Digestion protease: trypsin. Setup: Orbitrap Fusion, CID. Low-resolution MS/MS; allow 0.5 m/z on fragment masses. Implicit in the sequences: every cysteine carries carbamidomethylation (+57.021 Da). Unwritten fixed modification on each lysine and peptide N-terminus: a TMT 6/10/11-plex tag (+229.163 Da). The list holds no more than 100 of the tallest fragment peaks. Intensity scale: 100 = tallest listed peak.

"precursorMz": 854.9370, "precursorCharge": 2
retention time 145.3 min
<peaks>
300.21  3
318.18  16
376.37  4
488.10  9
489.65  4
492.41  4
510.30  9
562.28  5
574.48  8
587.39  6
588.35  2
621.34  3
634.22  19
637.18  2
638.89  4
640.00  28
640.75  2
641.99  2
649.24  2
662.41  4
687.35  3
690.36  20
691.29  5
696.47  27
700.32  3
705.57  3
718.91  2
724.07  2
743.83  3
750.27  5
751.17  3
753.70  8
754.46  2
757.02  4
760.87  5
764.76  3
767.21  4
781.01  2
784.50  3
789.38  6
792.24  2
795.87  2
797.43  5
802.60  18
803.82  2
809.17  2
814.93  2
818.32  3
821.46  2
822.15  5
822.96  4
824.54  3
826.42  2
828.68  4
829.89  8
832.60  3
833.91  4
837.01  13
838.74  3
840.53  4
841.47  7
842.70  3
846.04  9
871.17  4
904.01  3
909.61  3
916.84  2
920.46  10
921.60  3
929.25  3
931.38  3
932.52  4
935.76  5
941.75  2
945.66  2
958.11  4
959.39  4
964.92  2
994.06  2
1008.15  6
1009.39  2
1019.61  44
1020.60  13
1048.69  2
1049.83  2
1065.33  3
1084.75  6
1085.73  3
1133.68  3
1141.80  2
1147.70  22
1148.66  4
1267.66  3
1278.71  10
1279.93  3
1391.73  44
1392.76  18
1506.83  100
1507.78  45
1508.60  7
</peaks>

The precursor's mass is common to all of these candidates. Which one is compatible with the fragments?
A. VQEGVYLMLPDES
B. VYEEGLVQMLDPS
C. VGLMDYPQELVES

B, that is, VYEEGLVQMLDPS.

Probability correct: 99%
Identified fragments: 300.21 is y3-H2O+, 318.18 is y3+, 492.41 is b2+, 562.28 is y5+, 621.34 is b3+, 690.36 is y6+, 691.29 is y6+ iso1, 846.04 is prec-H2O++, 920.46 is b6+, 921.60 is b6+ iso1, 1019.61 is b7+, 1020.60 is b7+ iso1, 1147.70 is b8+, 1148.66 is b8+ iso1, 1278.71 is b9+, 1391.73 is b10+, 1392.76 is b10+ iso1, 1506.83 is b11+, 1507.78 is b11+ iso1